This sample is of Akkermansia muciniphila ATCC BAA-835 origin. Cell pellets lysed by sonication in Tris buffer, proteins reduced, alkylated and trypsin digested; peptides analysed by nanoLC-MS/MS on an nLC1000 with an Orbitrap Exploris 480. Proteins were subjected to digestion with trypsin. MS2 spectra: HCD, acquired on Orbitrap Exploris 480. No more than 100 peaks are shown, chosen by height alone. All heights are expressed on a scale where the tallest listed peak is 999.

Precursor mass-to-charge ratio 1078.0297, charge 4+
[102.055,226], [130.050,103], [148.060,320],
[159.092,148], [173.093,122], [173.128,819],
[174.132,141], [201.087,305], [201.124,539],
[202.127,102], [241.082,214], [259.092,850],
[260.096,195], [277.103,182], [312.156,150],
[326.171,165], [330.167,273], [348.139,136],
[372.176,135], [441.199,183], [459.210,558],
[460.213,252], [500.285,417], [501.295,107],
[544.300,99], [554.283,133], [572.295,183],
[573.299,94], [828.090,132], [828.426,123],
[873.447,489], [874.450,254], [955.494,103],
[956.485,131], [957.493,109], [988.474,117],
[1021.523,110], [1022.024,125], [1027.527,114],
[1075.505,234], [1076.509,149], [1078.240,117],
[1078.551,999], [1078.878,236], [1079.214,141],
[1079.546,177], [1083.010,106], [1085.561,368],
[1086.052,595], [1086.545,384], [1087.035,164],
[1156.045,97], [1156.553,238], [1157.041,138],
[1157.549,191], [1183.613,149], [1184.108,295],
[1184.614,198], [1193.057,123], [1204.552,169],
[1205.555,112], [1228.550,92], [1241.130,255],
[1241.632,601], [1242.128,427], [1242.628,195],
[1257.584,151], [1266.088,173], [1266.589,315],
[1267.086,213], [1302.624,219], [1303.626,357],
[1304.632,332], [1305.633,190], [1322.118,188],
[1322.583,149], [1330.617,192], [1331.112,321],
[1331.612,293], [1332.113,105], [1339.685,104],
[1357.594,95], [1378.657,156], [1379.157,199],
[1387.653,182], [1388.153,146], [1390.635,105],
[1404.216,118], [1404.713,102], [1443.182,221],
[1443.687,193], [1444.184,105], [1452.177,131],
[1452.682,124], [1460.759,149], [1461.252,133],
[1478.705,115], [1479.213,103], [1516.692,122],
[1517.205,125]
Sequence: SPREEGKPTVLIYGHYDVQPVDPVELWESDPFEPEVR
Certainty: highly likely
Formula: C196H290N48O62
Intensity explained: 24%
Measured neutral mass: 4308.090 Da
Fragment annotation: 102.055 [imm E]; 159.092 [imm W]; 500.285 [y4]; 873.447 [y7]; 874.450 [y7 iso1]; 988.474 [y8]; 1021.523 [b18^2]; 1022.024 [b18^2 iso1]; 1075.505 [y9]; 1076.509 [y9 iso1]; 1085.561 [b19^2]; 1183.613 [b21^2]; 1184.108 [b21^2 iso1]; 1184.614 [b21^2 iso2]; 1204.552 [y10]; 1205.555 [y10 iso1]; 1241.130 [b22^2]; 1241.632 [b22^2 iso1]; 1242.128 [b22^2 iso2]; 1242.628 [b22^2 iso3]; 1390.635 [y11]
Further peaks fit a co-eluting peptide: SLEEIEGYFTTGKMPEDPKMIGEGIEAEE [z=3] - 148.060 [y1]; 201.124 [b2]; 277.103 [y2]; 330.167 [b3]; 348.139 [y3]; 459.210 [b4]; 572.295 [b5]; 1302.624 [y12]